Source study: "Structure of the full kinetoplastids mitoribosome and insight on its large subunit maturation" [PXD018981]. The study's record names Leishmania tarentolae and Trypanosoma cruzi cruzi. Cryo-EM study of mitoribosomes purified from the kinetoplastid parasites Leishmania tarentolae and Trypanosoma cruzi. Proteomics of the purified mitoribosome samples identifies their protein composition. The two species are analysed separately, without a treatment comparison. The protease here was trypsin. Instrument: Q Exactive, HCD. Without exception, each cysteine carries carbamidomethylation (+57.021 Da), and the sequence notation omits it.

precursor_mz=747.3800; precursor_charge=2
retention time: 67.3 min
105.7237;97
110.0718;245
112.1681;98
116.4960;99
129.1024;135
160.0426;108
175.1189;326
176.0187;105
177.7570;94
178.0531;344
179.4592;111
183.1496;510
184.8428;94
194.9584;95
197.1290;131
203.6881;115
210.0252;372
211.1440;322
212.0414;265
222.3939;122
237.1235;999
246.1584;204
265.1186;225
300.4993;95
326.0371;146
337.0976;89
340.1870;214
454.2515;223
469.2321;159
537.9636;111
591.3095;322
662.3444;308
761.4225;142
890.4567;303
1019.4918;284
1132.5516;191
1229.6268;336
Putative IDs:
1. TYPLEEVAHAHAR 99%
Molecular formula: C66H100N20O20; Intensity explained: 63%; Backbone bonds with an ion: 9 of 12; Precursor neutral mass: 1492.745 Da; Residues whose order the peaks leave open: T1-Y2, P3-L4, A10-H11
Marked peaks: 237.1235 a2, 183.1496 internal PL-CO, 1229.6268 y11, 175.1189 y1, 211.1440 internal PL, 591.3095 y5, 662.3444 y6, 890.4567 y8, 1019.4918 y9, 110.0718 Imm-H, 265.1186 b2, 454.2515 y4, 340.1870 internal PLE, 246.1584 y2, 469.2321 internal PLEE, 761.4225 y7